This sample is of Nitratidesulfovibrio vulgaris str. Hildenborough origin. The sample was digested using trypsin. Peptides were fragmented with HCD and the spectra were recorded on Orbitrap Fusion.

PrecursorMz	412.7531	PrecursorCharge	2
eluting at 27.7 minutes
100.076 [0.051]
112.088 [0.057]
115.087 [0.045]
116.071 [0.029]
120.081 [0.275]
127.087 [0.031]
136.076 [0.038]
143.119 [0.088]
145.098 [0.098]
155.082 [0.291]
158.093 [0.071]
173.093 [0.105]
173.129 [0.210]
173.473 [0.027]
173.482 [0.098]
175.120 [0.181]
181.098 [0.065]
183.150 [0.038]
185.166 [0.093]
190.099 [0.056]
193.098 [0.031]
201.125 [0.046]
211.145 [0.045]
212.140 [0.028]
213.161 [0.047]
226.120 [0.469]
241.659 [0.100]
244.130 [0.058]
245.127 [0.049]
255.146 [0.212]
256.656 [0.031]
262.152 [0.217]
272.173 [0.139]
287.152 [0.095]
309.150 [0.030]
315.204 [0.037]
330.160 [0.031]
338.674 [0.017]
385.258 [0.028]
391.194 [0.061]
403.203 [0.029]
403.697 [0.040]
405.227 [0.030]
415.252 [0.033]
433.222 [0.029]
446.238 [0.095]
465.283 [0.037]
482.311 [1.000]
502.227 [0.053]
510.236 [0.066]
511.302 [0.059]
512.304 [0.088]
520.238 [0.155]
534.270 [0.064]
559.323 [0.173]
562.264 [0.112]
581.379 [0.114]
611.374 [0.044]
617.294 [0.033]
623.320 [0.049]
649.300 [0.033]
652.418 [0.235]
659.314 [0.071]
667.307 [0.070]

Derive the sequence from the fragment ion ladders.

For the precursor at m/z 412.7531 in charge state 2+, the neutral mass is 823.492 Da.

Take water plus a proton (19.018) as the start and read the y series from the C-terminus:
y1 175.120: +156.102 = R
y2 272.173: +97.053 = P
y3 385.258: +113.085 = L/I
y4 482.311: +97.053 = P
y5 581.379: +99.068 = V
y6 652.418: +71.039 = A
Final y -> MH+: 172.08 = a gap consistent with A + T

Reading from the N-terminal end, the b series starts at a proton (1.007):
b2 173.093: +172.086 = a gap consistent with A + T
b3 244.130: +71.037 = A

Together the steps give <gap 172.086>AVPLPR, with each open stretch written as its mass. Any L could be I.

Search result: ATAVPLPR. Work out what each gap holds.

- AT: calculated 172.085, observed 172.086
Calculated mass 823.492 Da; observed 823.492 Da.

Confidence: very high
Peaks accounted for: Imm-R-NH3 112.088, a2 145.098, b2-H2O 155.082, y1-NH3 158.093, b2 173.093, y1 175.120, internal PL-CO 183.150, internal PL 211.145, b3-H2O 226.120, y4²⁺ 241.659, b3 244.130, y2-NH3 255.146, y2 272.173, y3 385.258, y4-NH3 465.283, y4 482.311, y5 581.379, y6 652.418